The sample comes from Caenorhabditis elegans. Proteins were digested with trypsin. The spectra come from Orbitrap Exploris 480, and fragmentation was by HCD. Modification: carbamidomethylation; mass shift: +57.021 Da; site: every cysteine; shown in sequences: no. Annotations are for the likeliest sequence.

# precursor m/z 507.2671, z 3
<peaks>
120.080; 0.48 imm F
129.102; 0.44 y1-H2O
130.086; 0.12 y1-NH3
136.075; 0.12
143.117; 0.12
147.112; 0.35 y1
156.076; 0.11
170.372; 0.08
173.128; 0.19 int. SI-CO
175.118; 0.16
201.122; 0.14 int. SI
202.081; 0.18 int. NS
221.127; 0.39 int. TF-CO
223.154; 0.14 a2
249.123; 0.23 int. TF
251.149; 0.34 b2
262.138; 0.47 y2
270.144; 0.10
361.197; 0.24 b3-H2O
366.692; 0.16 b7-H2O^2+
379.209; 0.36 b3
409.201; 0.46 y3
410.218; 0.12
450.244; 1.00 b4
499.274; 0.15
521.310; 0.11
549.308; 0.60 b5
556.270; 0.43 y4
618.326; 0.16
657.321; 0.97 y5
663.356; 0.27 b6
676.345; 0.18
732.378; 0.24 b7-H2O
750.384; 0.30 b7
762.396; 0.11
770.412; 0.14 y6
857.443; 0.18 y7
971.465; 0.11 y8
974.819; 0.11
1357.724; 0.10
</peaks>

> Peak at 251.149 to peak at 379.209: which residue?
Gap 128.060: glutamine (Q), residue mass 128.059.

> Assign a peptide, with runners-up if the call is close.
HLQAVNSITFFDK
Estimated probability: 99%

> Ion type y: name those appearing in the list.
y1, y2, y3, y4, y5, y6, y7 and y8.

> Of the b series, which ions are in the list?
b2, b3, b4, b5, b6 and b7.